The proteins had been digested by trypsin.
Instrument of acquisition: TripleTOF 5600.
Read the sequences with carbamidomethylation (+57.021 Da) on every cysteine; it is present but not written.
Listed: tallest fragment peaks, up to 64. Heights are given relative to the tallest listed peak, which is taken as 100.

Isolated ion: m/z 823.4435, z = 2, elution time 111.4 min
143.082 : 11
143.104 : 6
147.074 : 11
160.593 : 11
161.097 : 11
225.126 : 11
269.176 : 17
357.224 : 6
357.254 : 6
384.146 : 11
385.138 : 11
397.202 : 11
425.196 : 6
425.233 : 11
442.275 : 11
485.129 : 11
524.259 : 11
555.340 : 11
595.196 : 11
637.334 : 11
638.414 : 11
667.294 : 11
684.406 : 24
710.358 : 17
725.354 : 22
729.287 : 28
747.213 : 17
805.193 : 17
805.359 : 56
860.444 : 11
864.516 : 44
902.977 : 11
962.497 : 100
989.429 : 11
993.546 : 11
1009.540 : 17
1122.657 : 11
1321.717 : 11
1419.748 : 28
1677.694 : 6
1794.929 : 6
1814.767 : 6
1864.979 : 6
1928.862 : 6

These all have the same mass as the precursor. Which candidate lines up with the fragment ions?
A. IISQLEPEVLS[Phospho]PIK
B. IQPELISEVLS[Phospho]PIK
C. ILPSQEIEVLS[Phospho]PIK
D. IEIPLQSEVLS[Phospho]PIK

Pick A, IISQLEPEVLS[Phospho]PIK. Matched b and y ion counts: 7 for A, 4 for B, 5 for C and 4 for D.

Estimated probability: 0.99
Peak identities:
962.50 → y8
864.52 → y8-H3PO4
710.36 → y12++
1009.54 → b9
993.55 → y9-H3PO4
425.23 → b4-NH3
555.34 → b5
637.33 → y5
638.41 → y6-H3PO4
1122.66 → b10
1321.72 → y12-H3PO4
357.25 → y3